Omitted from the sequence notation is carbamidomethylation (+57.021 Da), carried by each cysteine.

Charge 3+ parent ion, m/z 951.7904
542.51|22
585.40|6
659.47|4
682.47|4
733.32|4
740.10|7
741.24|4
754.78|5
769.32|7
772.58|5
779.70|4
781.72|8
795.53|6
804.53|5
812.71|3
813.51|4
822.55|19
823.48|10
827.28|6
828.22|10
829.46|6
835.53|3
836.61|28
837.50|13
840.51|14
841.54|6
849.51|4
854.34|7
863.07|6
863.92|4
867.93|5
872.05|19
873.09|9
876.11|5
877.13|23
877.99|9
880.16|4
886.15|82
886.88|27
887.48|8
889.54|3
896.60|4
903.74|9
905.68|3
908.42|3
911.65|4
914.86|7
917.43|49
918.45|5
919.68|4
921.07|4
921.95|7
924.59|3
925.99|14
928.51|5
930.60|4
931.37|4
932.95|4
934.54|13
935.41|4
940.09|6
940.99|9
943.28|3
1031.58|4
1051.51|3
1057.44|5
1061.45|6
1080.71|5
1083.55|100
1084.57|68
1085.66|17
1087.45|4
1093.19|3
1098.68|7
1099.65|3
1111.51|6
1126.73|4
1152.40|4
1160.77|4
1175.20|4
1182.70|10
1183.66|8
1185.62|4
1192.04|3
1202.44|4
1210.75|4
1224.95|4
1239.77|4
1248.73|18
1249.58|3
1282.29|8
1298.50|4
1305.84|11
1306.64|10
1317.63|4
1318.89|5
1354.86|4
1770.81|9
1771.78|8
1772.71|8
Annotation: [(1083.55, "y10"), (542.51, "y10 2+"), (1182.70, "y11 +V"), (835.53, "y16 2+"), (836.61, "b14 2+"), (1770.81, "b15 +V"), (886.15, "b15 2+"), (934.54, "b16 2+ +P"), (1098.68, "b19 2+ +SQL"), (1305.84, "b23 2+"), (877.13, "b15-H2O 2+"), (1084.57, "y10 iso1"), (1183.66, "y11 iso1"), (1771.78, "b15 iso1")]
Peptide candidates:
* YQCYFLDHGDSDGLVPSQLSVLDPK 0.65
Precursor neutral mass: 2852.349 Da

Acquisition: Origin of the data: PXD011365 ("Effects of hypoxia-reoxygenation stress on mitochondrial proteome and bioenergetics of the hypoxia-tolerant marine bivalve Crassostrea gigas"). Origin (species): Magallana gigas. The digesting enzyme was trypsin. The fragment scans are low resolution (about ±0.5 m/z).